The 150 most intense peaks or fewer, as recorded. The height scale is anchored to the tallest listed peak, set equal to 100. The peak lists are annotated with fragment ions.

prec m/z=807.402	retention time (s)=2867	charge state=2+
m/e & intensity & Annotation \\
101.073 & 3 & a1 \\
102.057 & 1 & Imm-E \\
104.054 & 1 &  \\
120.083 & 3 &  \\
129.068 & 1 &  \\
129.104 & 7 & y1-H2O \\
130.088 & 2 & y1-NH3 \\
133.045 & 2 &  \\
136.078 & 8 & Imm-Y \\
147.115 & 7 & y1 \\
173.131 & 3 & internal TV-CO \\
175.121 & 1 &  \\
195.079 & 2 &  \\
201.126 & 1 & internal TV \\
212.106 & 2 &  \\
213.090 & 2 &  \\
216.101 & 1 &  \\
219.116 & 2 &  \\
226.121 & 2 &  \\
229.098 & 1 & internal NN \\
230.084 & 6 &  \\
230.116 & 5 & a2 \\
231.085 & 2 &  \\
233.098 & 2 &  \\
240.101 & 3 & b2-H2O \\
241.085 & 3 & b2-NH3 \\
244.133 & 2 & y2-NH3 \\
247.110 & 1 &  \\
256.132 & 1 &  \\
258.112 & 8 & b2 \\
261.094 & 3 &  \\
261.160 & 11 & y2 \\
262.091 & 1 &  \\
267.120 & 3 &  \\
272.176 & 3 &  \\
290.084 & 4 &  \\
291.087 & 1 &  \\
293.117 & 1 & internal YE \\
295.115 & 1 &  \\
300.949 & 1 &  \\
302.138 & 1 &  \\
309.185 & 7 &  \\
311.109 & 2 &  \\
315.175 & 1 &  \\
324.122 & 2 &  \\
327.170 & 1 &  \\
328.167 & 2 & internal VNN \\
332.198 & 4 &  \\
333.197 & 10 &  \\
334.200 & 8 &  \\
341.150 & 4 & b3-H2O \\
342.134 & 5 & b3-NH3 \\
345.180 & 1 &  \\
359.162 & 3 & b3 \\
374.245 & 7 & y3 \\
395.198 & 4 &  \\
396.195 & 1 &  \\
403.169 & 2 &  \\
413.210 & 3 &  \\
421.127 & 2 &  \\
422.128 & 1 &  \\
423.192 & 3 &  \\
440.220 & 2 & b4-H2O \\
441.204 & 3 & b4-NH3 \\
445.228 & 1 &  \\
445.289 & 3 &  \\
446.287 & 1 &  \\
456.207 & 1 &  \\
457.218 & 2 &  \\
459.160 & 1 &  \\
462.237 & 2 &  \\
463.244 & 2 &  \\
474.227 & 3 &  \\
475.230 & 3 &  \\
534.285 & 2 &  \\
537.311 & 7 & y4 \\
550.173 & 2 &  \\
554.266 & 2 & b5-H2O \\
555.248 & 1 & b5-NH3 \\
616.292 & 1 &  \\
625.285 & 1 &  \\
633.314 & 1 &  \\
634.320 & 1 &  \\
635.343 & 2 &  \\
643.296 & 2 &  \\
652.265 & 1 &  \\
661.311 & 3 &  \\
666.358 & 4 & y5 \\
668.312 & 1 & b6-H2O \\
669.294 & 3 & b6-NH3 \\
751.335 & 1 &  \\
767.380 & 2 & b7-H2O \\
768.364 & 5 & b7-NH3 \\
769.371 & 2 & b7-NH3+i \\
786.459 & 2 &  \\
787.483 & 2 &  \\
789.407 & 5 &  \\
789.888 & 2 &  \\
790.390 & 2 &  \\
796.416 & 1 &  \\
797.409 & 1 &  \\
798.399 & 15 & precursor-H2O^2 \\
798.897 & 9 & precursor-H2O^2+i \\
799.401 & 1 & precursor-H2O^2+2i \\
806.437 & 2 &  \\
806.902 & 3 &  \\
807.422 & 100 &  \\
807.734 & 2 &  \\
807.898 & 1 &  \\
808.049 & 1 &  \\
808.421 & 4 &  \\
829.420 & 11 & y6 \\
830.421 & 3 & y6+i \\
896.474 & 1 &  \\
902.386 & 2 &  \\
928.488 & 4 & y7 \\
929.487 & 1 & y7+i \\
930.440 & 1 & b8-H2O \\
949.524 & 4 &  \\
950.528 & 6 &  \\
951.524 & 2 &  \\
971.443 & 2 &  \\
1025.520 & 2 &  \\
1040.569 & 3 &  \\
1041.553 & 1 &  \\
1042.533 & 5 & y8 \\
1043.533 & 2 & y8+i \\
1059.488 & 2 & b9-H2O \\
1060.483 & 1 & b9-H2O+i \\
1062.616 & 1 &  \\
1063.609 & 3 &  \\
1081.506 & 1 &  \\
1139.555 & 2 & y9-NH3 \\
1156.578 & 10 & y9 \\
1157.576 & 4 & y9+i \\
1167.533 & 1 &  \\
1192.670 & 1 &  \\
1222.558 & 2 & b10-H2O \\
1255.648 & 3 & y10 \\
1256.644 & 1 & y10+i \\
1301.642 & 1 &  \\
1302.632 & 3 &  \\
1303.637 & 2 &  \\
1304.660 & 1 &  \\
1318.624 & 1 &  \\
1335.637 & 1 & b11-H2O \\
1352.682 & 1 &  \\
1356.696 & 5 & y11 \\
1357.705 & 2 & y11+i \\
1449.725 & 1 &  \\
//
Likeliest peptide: QETVNNVYEYLNK
P(correct): 99%
Other possibilities: none in contention
Modifications: none
Bond coverage: 11 of 12
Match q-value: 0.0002
Protein: ATP-dependent RNA helicase DbpA (dbpA, A0AAW9K190)
Species: Carnobacterium maltaromaticum
Observed mass: 1612.789 Da
Stretches of unproven order: Q1-E2
Looks chimeric with: MEC[Carbamidomethyl]EIYNQVLGQK (2+), giving b2 261.094, y3 332.198, b3 421.127, b4 550.173, y7 786.459, y8 949.524, y9 1062.616

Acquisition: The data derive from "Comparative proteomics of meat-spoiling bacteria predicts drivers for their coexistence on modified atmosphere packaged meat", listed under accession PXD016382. The protease here was trypsin. Spectra from Q Exactive HF-X, fragmentation method HCD.